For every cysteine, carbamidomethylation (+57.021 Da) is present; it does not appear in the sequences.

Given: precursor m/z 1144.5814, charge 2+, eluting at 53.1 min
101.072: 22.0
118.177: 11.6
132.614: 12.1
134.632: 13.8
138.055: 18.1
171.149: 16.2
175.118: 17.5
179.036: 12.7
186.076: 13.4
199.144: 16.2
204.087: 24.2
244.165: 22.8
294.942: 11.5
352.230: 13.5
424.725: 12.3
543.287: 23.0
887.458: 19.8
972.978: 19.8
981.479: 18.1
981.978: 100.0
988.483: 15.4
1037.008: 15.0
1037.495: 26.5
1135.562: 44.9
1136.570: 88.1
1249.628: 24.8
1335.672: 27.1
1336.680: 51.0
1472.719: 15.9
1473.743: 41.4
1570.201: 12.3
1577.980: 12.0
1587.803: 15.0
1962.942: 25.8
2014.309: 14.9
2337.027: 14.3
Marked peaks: y1 +R = 175.118, y5 = 543.287, y9 = 887.458, y11 +FT = 1135.562, y13 +SI = 1335.672, y18++ = 981.479, b2 +VV = 199.144, y18-NH3++ = 972.978, y19-NH3++ = 1037.008, b10-NH3 = 1136.570, a2 = 171.149, Imm-Q = 101.072
Assignment: VVQPMFNHSIFTSAVSPAAER
ID confidence: highly likely, 90%
Chemical formula: C102H158N28O30S | Calculated monoisotopic mass: 2287.1419 Da | Explained intensity: 38% | Bond coverage: 7 of 20 | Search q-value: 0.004 | Observed mass: 2287.148 Da | Order taken from the database: P4-H8, S9-I10, F11-T12, S13-S16, P17-E20

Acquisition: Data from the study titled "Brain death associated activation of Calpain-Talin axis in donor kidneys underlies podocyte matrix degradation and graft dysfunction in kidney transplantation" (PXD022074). In terms of species, the sample is from Homo sapiens. The sample: run type: fraction series; material: kidney cortex biopsy, pooled; fraction: gel slice 06. Proteins were cut into peptides with trypsin. Which instrument? Q Exactive HF.